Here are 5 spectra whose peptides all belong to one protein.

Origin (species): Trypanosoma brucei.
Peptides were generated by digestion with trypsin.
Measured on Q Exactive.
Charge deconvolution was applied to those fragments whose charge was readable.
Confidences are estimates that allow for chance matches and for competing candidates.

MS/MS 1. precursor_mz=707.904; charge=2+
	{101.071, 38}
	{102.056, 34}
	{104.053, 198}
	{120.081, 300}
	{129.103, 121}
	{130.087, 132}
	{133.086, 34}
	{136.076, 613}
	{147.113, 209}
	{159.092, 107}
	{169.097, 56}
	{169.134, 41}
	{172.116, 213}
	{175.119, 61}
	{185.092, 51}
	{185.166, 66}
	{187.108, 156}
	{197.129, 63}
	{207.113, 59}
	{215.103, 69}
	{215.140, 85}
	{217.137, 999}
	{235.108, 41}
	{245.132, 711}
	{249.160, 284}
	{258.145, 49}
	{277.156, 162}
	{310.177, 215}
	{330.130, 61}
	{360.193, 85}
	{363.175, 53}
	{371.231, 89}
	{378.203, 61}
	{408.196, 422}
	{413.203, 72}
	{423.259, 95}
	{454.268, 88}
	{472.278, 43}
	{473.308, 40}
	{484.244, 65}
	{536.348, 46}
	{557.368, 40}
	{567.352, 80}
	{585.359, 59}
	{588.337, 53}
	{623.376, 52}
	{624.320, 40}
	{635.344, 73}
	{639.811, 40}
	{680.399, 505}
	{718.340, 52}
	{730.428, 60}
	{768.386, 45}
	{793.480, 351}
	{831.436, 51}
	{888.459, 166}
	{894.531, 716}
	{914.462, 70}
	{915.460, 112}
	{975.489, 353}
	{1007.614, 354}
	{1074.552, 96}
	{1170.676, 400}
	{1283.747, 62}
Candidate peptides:
- MLYLTLGSLIYK (0.99)
Peak annotations: 147.113 [y1 +K], 310.177 [y2 +Y], 423.259 [y3 +I], 536.348 [y4 +L], 623.376 [y5 +S], 680.399 [y6 +G], 793.480 [y7 +L], 894.531 [y8 +T], 1007.614 [y9 +L], 1170.676 [y10 +Y], 245.132 [b2 +ML], 408.196 [b3 +Y], 129.103 [y1-H2O], 130.087 [y1-NH3], 217.137 [a2], 197.129 [internal-LT-H2O], 215.140 [internal-LT], 249.160 [internal-LY-CO], 258.145 [internal-LGS], 277.156 [internal-LY], 360.193 [internal-YLT-H2O], 371.231 [internal-LGSL], 378.203 [internal-YLT], 104.053 [imm. M], 136.076 [imm. Y]

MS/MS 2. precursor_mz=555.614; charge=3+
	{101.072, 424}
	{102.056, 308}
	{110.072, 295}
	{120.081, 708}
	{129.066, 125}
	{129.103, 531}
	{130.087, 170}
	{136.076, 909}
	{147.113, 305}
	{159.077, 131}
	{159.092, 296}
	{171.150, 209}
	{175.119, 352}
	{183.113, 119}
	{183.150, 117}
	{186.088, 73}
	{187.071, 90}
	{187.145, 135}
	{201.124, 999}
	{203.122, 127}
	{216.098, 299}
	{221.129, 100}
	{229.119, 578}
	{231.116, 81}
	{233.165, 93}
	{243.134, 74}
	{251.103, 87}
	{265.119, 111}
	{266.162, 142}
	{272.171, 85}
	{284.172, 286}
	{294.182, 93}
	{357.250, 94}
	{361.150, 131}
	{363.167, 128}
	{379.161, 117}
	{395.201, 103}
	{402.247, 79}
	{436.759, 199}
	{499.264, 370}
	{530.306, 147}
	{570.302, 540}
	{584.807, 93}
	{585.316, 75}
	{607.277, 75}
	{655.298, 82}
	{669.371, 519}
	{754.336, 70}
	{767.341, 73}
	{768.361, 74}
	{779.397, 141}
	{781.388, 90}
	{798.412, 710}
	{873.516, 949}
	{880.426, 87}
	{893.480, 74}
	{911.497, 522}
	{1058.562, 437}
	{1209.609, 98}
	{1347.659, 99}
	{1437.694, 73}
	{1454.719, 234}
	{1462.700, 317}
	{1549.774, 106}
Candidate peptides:
- VEYSQFLEVASQHK (0.99)
Peak annotations: 147.113 [y1 +K], 284.172 [y2 +H], 499.264 [y4 +SQ], 570.302 [y5 +A], 669.371 [y6 +V], 798.412 [y7 +E], 911.497 [y8 +L], 1058.562 [y9 +F], 229.119 [b2 +VE], 607.277 [b5 +YSQ], 754.336 [b6 +F], 129.103 [y1-H2O], 130.087 [y1-NH3], 266.162 [y2-H2O], 395.201 [y3-NH3], 781.388 [y7-NH3], 893.480 [y8-H2O], 584.807 [y10-H2O++], 201.124 [a2], 159.077 [internal-AS], 216.098 [internal-SQ], 243.134 [internal-LE], 251.103 [internal-YS], 361.150 [internal-YSQ-H2O], 363.167 [internal-SQF], 379.161 [internal-YSQ], 101.072 [imm. Q], 102.056 [imm. E], 110.072 [imm. H], 120.081 [imm. F], 136.076 [imm. Y]

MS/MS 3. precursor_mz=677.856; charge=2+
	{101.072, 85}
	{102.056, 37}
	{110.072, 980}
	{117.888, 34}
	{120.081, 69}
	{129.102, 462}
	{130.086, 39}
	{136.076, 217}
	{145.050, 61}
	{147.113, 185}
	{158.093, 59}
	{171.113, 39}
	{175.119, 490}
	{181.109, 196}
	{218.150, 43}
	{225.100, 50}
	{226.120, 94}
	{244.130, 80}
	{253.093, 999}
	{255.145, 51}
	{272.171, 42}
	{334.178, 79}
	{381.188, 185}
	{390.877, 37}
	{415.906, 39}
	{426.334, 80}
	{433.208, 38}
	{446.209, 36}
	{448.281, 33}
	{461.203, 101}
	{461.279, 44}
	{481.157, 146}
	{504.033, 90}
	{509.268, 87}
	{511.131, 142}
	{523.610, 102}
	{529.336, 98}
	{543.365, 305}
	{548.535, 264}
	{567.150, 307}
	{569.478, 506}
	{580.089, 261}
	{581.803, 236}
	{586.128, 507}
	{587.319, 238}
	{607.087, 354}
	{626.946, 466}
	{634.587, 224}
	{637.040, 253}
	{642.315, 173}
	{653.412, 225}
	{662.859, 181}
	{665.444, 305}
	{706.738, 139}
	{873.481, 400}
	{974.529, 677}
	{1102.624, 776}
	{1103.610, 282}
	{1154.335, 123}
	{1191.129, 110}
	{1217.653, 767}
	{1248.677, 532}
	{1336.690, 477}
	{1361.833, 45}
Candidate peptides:
- HDKTSQDLAALR (0.99)
Peak annotations: 175.119 [y1 +R], 543.365 [y5], 873.481 [y8 +SQD], 974.529 [y9 +T], 1102.624 [y10 +K], 1217.653 [y11 +D], 253.093 [b2 +HD], 381.188 [b3 +K], 158.093 [y1-NH3], 581.803 [b11-H2O++], 225.100 [a2], 244.130 [internal-DK], 101.072 [imm. Q], 110.072 [imm. H]

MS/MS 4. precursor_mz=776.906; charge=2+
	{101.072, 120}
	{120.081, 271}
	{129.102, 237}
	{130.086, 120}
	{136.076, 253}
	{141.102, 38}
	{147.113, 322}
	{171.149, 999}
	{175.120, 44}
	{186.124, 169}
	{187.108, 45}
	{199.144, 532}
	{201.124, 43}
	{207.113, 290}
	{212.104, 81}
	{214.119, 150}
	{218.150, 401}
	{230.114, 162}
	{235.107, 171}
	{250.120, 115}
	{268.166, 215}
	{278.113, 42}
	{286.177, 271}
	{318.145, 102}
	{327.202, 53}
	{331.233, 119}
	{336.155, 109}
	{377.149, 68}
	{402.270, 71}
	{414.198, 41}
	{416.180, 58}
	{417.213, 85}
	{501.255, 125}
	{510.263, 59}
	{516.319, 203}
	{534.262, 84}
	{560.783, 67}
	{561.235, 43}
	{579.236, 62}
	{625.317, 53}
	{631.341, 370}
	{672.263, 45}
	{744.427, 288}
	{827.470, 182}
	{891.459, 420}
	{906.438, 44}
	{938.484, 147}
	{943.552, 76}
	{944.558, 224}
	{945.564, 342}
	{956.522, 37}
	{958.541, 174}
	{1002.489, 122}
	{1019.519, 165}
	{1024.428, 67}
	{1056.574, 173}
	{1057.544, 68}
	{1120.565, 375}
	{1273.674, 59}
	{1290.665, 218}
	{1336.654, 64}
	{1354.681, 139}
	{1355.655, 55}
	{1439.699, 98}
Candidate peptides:
- VVSFTQM(ox)IDNAIAK (0.99)
Peak annotations: 147.113 [y1 +K], 218.150 [y2 +A], 331.233 [y3 +I], 402.270 [y4 +A], 516.319 [y5 +N], 631.341 [y6 +D], 744.427 [y7 +I], 891.459 [y8 +M(ox)], 1019.519 [y9 +Q], 510.263 [y9++], 1120.565 [y10 +T], 560.783 [y10++], 1354.681 [y12 +SF], 199.144 [b2 +VV], 286.177 [b3 +S], 129.102 [y1-H2O], 130.086 [y1-NH3], 201.124 [y2-NH3], 1002.489 [y9-NH3], 501.255 [y9-H2O++], 1056.574 [y10-CH4SO], 625.317 [y11-H2O++], 1290.665 [y12-CH4SO], 1336.654 [y12-H2O], 268.166 [b3-H2O], 171.149 [a2], 187.108 [internal-VS], 207.113 [internal-SF-CO], 212.104 [internal-TQ-H2O], 230.114 [internal-TQ], 235.107 [internal-SF], 318.145 [internal-SFT-H2O], 336.155 [internal-SFT], 377.149 [internal-TQM(ox)], 414.198 [internal-IDNA], 101.072 [imm. Q], 120.081 [imm. F]

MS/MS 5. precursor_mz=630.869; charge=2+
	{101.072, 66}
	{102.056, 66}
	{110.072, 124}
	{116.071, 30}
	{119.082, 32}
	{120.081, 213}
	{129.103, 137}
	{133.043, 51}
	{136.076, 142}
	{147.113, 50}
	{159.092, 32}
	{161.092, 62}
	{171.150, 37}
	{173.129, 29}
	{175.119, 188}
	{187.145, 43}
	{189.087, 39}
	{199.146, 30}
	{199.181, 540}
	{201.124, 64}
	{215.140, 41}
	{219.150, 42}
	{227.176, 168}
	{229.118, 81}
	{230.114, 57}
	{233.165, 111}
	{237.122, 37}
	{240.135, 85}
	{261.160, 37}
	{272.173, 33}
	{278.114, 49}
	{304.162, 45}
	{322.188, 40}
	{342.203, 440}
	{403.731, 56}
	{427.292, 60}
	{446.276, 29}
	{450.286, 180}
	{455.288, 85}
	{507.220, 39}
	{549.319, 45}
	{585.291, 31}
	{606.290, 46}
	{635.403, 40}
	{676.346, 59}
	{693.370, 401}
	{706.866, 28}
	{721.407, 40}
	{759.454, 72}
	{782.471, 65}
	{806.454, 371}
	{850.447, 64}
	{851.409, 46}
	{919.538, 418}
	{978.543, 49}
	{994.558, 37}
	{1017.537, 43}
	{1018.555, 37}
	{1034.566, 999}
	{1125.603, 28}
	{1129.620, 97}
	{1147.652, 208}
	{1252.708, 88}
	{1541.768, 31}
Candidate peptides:
- LIDLIQDKFR (0.99)
Peak annotations: 175.119 [y1 +R], 322.188 [y2 +F], 450.286 [y3 +K], 693.370 [y5 +QD], 806.454 [y6 +I], 403.731 [y6++], 919.538 [y7 +L], 1034.566 [y8 +D], 1147.652 [y9 +I], 227.176 [b2 +LI], 342.203 [b3 +D], 455.288 [b4 +L], 676.346 [y5-NH3], 1017.537 [y8-NH3], 199.181 [a2], 427.292 [a4], 201.124 [internal-ID-CO], 229.118 [internal-ID], 101.072 [imm. Q], 120.081 [imm. F]

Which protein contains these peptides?
73 kDa paraflagellar rod protein (PFRC, Q26789).

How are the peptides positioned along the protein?
VVSFTQMIDNAIAK (125-138), LIDLIQDKFR (227-236), VEYSQFLEVASQHK (359-372), HDKTSQDLAALR (407-418), MLYLTLGSLIYK (431-442).

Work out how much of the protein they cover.
Coverage by residue: 62 of 595 (10%).